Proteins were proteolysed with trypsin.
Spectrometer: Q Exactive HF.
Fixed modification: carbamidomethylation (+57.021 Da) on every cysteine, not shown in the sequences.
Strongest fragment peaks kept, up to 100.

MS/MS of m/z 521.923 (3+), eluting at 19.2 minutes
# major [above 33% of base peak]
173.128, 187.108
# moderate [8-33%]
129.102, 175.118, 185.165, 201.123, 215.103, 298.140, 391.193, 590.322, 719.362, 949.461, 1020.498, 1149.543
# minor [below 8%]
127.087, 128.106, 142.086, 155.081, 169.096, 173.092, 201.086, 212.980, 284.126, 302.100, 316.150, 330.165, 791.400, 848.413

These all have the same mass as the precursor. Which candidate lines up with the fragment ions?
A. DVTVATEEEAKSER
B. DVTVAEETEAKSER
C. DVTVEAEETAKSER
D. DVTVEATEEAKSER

DVTVEATEEAKSER, listed as D.

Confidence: 0.99
Peak identities:
* 175.12 = y1
* 391.19 = y3
* 590.32 = y5
* 719.36 = y6
* 848.41 = y7
* 949.46 = y8
* 1020.50 = y9
* 1149.54 = y10
* 215.10 = b2
* 316.15 = b3
* 298.14 = b3-18
* 187.11 = a2
* 155.08 = internal AT-18
* 173.09 = internal AT
* 173.13 = internal VT-28
* 201.09 = internal EA
* 201.12 = internal VT
* 330.17 = internal TVE